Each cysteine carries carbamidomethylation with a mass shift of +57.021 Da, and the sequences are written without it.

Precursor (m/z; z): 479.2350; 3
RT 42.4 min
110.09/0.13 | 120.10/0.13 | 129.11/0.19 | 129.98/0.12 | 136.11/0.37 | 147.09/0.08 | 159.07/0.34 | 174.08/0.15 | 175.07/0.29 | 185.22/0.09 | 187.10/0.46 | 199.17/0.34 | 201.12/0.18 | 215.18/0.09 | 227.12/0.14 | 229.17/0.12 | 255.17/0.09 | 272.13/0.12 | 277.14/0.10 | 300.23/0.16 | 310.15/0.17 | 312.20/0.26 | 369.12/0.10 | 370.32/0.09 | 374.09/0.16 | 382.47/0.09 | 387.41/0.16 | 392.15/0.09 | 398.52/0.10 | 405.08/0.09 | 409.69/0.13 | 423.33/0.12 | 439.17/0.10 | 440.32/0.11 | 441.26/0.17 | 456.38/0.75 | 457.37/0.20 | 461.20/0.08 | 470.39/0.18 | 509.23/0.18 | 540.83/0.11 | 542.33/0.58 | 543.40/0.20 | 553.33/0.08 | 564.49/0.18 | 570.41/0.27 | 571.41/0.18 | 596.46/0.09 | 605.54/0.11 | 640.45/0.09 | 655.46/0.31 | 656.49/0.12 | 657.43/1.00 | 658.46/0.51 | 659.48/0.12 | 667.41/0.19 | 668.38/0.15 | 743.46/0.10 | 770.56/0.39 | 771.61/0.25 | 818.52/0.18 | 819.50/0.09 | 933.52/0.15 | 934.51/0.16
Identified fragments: {"imm(H)": 110.09, "imm(Y)": 136.11, "y(1)": 175.07, "a(2)": 199.17, "b(2)": 227.12, "y(2)": 312.20, "y(6)++": 409.69, "y(3)": 441.26, "y(8)++": 540.83, "y(4)": 542.33, "y(4) 13C": 543.40, "y(9)++": 605.54, "y(5)": 655.46, "y(5) 13C": 656.49, "y(6)": 818.52, "y(6) 13C": 819.50, "y(7)": 933.52}
Interpretation: LLEM(ox)DYLTEHR (99%)
Chemical formula: C62H98N16O21S; Theoretical neutral mass: 1434.6813 Da; Mass error: +1.3 ppm; Cleavages seen: 9 of 10; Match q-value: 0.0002; Protein match: Uncharacterized protein (TGME49_297810, A0A125YGW7); Organism: Toxoplasma gondii

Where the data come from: Sample organism: Toxoplasma gondii. Proteins were digested with trypsin. Mass spectrometer: Orbitrap Eclipse. Fragment m/z values are accurate only to about 0.5.